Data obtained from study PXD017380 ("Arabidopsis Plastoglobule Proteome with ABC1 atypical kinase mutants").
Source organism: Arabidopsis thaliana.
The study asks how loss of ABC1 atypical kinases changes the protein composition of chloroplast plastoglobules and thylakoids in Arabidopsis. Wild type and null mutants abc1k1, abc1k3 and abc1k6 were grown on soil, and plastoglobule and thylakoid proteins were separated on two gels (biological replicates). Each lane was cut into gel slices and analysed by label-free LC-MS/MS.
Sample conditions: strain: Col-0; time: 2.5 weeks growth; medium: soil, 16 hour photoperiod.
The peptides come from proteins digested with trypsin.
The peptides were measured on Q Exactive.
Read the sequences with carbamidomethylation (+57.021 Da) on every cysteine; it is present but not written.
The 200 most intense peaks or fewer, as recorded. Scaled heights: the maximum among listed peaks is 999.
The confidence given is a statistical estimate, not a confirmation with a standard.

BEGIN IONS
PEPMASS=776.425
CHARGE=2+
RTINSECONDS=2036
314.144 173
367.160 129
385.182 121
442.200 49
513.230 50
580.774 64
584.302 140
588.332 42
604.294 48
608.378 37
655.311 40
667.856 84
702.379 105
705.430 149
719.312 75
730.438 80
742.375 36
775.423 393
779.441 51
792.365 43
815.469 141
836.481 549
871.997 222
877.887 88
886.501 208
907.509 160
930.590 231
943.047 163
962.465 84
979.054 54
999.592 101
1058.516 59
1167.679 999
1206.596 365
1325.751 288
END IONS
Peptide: PESAPALALNAQIEK (high)
Mods: none | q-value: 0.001 | Observed mass: 1550.835 Da | Specificity: one end was not made by the enzyme | Residues whose order the peaks leave open: P1-E2, S3-A4, P5-A6, A11-K15
Assigned peaks: 367.160 b4-H2O, 588.332 y5, 702.379 y6, 815.469 y7, 886.501 y8, 999.592 y9, 1167.679 y11, 1325.751 y13